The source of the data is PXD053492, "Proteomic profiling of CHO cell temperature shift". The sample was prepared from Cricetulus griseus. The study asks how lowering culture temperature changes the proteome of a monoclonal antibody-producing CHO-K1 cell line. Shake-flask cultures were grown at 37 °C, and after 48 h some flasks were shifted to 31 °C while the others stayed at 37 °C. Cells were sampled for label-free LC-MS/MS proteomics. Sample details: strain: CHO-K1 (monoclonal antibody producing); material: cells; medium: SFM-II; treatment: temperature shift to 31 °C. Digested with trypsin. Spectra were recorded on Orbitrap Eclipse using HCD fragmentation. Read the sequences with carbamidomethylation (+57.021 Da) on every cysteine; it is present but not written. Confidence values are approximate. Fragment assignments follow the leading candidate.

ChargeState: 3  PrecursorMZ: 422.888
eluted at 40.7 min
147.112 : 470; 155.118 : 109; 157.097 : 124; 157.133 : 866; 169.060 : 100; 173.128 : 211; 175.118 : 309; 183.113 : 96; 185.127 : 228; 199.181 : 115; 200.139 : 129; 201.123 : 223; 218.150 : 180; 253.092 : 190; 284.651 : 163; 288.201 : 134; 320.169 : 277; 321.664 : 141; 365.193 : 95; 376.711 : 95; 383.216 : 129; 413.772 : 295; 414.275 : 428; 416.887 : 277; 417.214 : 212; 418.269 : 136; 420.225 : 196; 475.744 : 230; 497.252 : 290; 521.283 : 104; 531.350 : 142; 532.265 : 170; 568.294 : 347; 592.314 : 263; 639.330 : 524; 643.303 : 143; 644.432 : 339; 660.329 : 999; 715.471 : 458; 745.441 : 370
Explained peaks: 175.118 (y1), 383.216 (y3), 497.252 (y4), 568.294 (y5), 284.651 (y5++), 639.330 (y6), 320.169 (y6++), 376.711 (y7++), 420.225 (y8++), 475.744 (y9-H2O++), 169.060 (b2-NH3), 416.887 (parent-H2O+++), 417.214 (parent-NH3+++)
Proposed sequence: QGLESLAANHAR
Confidence in the match: 0.99
Molecular formula: C52H87N19O18; Intensity explained: 31%; Bonds covered: 7 of 11; Measured neutral mass: 1265.642 Da; Residues whose order the peaks leave open: Q1-E4, H10-A11